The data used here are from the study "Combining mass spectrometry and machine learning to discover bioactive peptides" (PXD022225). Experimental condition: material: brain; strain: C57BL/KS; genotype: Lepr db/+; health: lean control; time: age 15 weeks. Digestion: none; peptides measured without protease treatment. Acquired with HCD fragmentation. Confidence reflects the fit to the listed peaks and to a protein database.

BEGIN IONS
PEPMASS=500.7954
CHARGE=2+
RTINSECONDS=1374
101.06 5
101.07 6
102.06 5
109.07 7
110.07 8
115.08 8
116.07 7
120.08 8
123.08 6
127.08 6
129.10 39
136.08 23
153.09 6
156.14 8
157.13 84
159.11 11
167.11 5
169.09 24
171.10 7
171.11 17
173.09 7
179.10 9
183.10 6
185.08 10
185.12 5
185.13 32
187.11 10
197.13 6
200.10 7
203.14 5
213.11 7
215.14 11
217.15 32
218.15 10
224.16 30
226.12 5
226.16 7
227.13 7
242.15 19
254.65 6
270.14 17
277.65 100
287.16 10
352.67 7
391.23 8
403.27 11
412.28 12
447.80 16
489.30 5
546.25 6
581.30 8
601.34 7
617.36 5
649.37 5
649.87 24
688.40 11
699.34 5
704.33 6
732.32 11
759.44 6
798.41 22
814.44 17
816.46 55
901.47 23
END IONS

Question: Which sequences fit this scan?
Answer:
* ALGAAQATVKA [almost certain, 99%]

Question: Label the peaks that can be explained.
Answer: 101.07 immonium Q | 157.13 a2 | 185.13 b2 | 200.10 GAA internal | 218.15 y2 | 242.15 b3 | 489.30 y5 | 617.36 y6 | 688.40 y7 | 759.44 y8 | 816.46 y9

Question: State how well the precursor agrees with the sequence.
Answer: The theoretical m/z is 500.7929, which gives an error of +4.9 ppm.

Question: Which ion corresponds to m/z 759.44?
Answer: m/z 759.44 = y8; the last 8 residues (AAQATVKA), charge 1+.